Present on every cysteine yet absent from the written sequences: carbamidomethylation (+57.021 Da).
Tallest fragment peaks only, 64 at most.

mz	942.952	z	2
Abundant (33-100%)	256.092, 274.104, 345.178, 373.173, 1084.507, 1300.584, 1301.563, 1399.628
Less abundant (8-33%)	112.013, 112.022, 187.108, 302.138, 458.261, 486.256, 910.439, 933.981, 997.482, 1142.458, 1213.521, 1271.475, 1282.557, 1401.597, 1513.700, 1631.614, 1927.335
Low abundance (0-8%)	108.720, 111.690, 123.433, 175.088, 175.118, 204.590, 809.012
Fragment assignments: 175.12 y1 +R; 910.44 y9; 997.48 y10 +S; 1084.51 y11 +S; 1213.52 y12 +E; 1300.58 y13 +S; 1399.63 y14 +V; 274.10 b3 +ASD; 373.17 b4 +V; 486.26 b5 +I; 1282.56 y13-H2O; 256.09 b3-H2O; 345.18 a4; 458.26 a5; 187.11 int. VS; 302.14 int. SDV
First choice: ASDVIVSESSGFSSNAATR 99%
Chemical formula: C77H125N23O32
Intensity explained: 75%
Bonds covered: 9 of 18
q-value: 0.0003
Precursor neutral mass: 1883.889 Da

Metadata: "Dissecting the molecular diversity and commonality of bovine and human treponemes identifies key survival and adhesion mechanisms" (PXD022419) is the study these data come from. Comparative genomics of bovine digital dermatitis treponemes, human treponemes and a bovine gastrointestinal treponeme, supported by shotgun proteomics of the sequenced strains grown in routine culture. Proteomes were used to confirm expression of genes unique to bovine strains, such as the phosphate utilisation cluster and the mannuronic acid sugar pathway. Sample details: organism: Treponema pedis; material: cell pellet. Proteins were digested with trypsin. Instrument | Q Exactive.